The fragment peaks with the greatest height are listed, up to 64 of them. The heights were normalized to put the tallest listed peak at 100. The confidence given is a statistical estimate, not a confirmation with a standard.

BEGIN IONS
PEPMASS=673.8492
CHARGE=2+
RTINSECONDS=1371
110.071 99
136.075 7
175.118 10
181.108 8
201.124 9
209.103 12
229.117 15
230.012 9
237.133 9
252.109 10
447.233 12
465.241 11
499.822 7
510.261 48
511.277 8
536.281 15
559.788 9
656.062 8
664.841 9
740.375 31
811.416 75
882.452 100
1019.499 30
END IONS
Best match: EVVHAATQAHQR, 99%
Modifications: none | Molecular formula: C56H91N21O18 | Error: -0.9 ppm | Explained intensity: 92% | Protein: Transcriptional regulator, RpiR family (VC_1775, Q9KR68) | Organism: Vibrio cholerae
Marked peaks: 110.07 immonium H, 175.12 y(1), 181.11 int(HA-CO), 201.12 a(2), 209.10 int(HA), 229.12 b(2), 237.13 int(VH), 447.23 b(4)-H2O, 465.24 b(4), 510.26 y(9)++, 511.28 y(4), 536.28 b(5), 559.79 y(10)++, 664.84 precursor-H2O++, 740.38 y(6), 811.42 y(7), 882.45 y(8), 1019.50 y(9)

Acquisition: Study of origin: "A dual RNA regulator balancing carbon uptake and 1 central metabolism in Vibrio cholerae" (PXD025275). The sample analysed here came from Vibrio cholerae O1 biovar El Tor str. N16961. Experimental condition: material: cell lysate immunoprecipitate; genotype: wild type with SPA-tagged vcdP over-expression plasmid; treatment: anti-FLAG pull-down; medium: LB; time: mid-log phase. Peptides were produced with trypsin as the protease. Fragmentation: HCD; instrument: Q Exactive Plus.